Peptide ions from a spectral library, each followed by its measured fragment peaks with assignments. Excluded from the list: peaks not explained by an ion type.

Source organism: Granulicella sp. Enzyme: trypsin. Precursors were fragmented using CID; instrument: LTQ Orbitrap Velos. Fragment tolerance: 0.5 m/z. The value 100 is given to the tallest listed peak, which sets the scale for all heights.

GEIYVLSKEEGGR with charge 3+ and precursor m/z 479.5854
187.02 6 b2
289.17 7 y3
299.99 5 b3
381.96 9 b7^2 or y7^2
417.94 24 y11^3 or y4
438.34 33 y8^2
488.20 9 y9^2
547.33 15 y5
562.38 6 b5
569.50 70 y10^2
575.04 12 b10^2
626.10 100 y11^2
Conf.: high